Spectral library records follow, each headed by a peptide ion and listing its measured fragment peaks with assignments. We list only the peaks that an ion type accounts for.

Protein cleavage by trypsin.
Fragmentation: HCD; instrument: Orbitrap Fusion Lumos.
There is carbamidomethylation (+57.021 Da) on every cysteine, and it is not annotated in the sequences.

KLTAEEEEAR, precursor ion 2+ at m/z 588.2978
934.4097(100) <y8>
1047.4926(41) <y9>
579.7811(21) <precursor-NH3 2+>
579.2918(20) <precursor-H2O 2+>
833.3610(20) <y7>
762.3270(12) <y6>
242.1856(12) <b2>
916.3983(11) <y8-H2O>
633.2815(10) <y5>
175.1190(9) <y1>
246.1559(8) <y2>
917.3898(8) <y8-NH3>
P(correct): 0.99

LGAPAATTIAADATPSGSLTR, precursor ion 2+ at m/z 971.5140
1146.5717(100) <y12>
1075.5350(52) <y11>
1461.7494(46) <y15>
889.4730(44) <y9>
1004.4980(43) <y10>
1259.6593(43) <y13>
1360.7014(41) <y14>
717.3879(32) <y7>
1532.7896(17) <y16>
240.1333(16) <APA internal>
818.4277(15) <y8>
341.1808(13) <PAAT internal>
175.1187(10) <y1>
169.0966(9) <AP internal>
481.2769(8) <b6>
778.4429(8) <b9-H2O>
850.9384(8) <y18 2+>
P(correct): 0.99